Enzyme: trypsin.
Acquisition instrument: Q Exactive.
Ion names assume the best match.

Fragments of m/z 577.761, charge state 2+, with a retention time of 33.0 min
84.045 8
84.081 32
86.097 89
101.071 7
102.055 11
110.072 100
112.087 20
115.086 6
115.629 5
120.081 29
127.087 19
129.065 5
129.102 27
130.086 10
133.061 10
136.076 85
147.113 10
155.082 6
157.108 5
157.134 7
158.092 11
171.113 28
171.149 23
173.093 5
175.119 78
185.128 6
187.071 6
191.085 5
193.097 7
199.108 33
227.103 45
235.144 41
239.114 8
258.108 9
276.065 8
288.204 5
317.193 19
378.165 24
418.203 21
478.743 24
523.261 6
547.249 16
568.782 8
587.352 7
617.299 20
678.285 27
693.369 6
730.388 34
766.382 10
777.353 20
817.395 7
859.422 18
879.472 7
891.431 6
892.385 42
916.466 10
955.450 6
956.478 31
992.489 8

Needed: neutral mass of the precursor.
Taking the proton mass 1.00728 off the m/z and then multiplying by 2 gives 1153.507 Da.

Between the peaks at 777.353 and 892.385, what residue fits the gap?
gap=115.032; residue=aspartate (D); residue mass=115.027

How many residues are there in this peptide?
Residues: 10.

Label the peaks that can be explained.
- immonium E-H2O, 84.05
- immonium E, 102.06
- immonium R-NH3, 112.09
- immonium Y, 136.08
- y(1)-H2O, 157.11
- y(1)-NH3, 158.09
- y(1), 175.12
- a(2), 235.14
- b(3), 378.17
- y(4), 418.20
- y(5), 547.25
- y(6), 678.29
- y(7), 777.35
- y(8), 892.39

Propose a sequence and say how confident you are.
VYDVMEGGER, near certain

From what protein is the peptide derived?
Protein SEC13 homolog (PANT1444_LOCUS6257, A0A7S0ECI1), residues 35 to 44.

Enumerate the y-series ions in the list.
y1, y4, y5, y6, y7 and y8.

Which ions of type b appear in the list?
b3.